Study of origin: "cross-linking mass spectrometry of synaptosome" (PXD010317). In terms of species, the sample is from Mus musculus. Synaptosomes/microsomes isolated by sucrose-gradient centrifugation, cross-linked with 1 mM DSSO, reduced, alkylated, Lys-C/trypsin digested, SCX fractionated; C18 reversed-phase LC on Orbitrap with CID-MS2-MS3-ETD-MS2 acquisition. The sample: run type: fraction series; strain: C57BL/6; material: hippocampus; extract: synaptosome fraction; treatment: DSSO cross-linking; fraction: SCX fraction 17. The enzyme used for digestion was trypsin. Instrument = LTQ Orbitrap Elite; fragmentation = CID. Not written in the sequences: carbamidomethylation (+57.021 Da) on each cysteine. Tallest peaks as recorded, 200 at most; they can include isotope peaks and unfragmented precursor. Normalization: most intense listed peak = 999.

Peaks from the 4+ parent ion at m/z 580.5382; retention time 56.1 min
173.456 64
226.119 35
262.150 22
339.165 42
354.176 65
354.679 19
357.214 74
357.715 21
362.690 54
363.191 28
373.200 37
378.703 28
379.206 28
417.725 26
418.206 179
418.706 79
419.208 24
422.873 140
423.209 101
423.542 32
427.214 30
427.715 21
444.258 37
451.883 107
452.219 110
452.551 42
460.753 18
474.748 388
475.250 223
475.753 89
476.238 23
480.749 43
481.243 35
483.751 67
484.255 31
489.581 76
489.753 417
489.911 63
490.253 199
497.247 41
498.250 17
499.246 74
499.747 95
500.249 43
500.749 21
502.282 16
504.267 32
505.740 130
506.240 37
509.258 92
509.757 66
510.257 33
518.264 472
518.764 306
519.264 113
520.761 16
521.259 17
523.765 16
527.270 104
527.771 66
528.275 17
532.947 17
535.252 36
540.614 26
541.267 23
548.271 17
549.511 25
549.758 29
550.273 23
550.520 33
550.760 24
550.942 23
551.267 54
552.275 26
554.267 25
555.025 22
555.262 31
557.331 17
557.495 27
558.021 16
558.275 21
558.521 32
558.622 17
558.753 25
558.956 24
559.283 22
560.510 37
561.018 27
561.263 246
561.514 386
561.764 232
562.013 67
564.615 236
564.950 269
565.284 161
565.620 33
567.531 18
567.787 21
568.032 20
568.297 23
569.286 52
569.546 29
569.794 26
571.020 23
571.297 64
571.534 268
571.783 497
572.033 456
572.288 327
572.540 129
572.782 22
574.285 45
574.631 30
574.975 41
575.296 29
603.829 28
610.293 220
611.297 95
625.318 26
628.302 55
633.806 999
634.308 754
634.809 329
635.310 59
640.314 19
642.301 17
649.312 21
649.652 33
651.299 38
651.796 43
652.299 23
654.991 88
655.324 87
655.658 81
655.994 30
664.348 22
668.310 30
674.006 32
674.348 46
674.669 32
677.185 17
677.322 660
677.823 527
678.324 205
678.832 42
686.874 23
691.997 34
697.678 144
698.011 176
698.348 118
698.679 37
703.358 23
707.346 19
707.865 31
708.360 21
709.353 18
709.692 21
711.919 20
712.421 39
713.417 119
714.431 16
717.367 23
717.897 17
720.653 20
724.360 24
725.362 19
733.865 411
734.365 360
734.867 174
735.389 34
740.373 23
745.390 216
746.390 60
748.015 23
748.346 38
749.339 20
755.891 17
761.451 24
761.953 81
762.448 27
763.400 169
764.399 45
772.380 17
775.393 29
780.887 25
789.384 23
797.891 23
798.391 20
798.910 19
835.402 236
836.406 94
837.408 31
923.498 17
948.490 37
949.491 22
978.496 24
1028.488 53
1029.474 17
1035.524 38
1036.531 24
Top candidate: EVQRDPQLSPEQHPSSLSER
Match confidence: fairly high, 90%
Formula: C96H155N31O36; Monoisotopic mass: 2318.1251 Da; Mass error: -0.6 ppm; Intensity explained: 58%; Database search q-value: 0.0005; Source protein: Cordon-bleu protein-like 1 (Cobll1, Q3UMF0); Protein's organism: Mus musculus; Measured neutral mass: 2318.124 Da; Order taken from the database: E1-V2, R4-D5, P10-E11, Q12-H13, P14-R20
Interpreted peaks: 633.806: y11²⁺; 634.308: y11²⁺ iso1; 677.322: y12²⁺; 677.823: y12²⁺ iso1; 518.264: b9-H2O²⁺; 733.865: y13²⁺; 474.748: b8-H2O²⁺; 734.365: y13²⁺ iso1; 634.809: y11²⁺ iso2; 518.764: b9-H2O²⁺ iso1; 564.950: y15³⁺ iso1; 564.615: y15³⁺; 835.402: b7-H2O; 475.250: b8-H2O²⁺ iso1; 610.293: b5-H2O; 678.324: y12²⁺ iso2; 418.206: b7-H2O²⁺; 698.011: y18³⁺ iso1; 734.867: y13²⁺ iso2; 565.284: y15³⁺ iso2; 697.678: y18³⁺; 422.873: y11³⁺; 698.348: y18³⁺ iso2; 519.264: b9-H2O²⁺ iso2; 452.219: y12³⁺ iso1; 451.883: y12³⁺; 527.270: b9²⁺; 423.209: y11³⁺ iso1; 611.297: b5-H2O iso1; 836.406: b7-H2O iso1; 475.753: b8-H2O²⁺ iso2; 654.991: y17³⁺; 655.324: y17³⁺ iso1; 655.658: y17³⁺ iso2; 418.706: b7-H2O²⁺ iso1; 489.581: y13³⁺; 483.751: b8²⁺; 527.771: b9²⁺ iso1; 354.176: b6-H2O²⁺; 489.911: y13³⁺ iso1; 635.310: y11²⁺ iso3; 628.302: b5; 574.285: y5-NH3; 452.551: y12³⁺ iso2; 339.165: b3-H2O; 497.247: int QRDP; 1035.524: b9-H2O; 948.490: b8-H2O; 698.679: y18³⁺ iso3; 226.119: int PQ; 565.620: y15³⁺ iso3; 423.542: y11³⁺ iso2; 484.255: b8²⁺ iso1; 837.408: b7-H2O iso2; 655.994: y17³⁺ iso3; 427.214: b7²⁺; 775.393: y7; 1036.531: b9-H2O iso1; 419.208: b7-H2O²⁺ iso2; 789.384: y14-NH3²⁺; 797.891: y14²⁺; 949.491: b8-H2O iso1; 427.715: b7²⁺ iso1; 798.391: y14²⁺ iso1; 707.346: b6-H2O; 640.314: b11²⁺; 354.679: b6-H2O²⁺ iso1; 521.259: y9²⁺ iso1; 498.250: int QRDP iso1; 528.275: b9²⁺ iso2; 520.761: y9²⁺